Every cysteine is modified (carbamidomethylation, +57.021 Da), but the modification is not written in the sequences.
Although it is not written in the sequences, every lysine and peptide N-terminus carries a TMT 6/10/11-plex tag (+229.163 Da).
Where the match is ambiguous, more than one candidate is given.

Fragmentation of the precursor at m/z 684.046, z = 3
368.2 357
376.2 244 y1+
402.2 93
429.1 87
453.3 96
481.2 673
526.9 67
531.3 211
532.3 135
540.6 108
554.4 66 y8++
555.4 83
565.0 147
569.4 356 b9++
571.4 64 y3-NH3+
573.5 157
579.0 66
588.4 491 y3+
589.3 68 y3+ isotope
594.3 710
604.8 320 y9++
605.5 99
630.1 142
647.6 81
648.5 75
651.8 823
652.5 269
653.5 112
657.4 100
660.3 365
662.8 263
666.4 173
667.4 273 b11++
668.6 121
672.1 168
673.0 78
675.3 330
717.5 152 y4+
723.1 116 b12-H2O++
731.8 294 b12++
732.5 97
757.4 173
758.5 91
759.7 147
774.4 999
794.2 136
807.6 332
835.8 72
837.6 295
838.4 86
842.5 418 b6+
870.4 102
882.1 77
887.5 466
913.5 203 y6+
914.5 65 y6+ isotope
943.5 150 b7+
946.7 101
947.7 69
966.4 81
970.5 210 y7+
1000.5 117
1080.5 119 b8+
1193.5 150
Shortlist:
1) LGEVVN[Deamidated]THGPVEPDK, 98%
Modifications: deamidation on N6
Elemental formula: C85[13C]8H150N20[15N]2O29
Share of listed intensity explained: 27%
Backbone bonds with an ion: 7 of 14
Protein: Glycylpeptide N-tetradecanoyltransferase 1 (NMT1, P30419)
Position in protein: 128-142
Neutral mass: 2049.116 Da
Residues whose order the peaks leave open: L1-N6, P10-V11, P13-D14

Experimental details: The sample was prepared from Homo sapiens. Experimental condition: run type: fraction series; strain: Jurkat; material: cells; health: T-cell acute lymphoblastic leukemia cell line; time: 4 hours; tmt channels: vehicle (DMSO) x3, ALV1 1 µM, ALV2 1 µM; fraction: 2. The protease here was trypsin. Mass spectrometer: Orbitrap Fusion Lumos. Fragmentation method: CID. The fragment scans are low resolution (about ±0.5 m/z).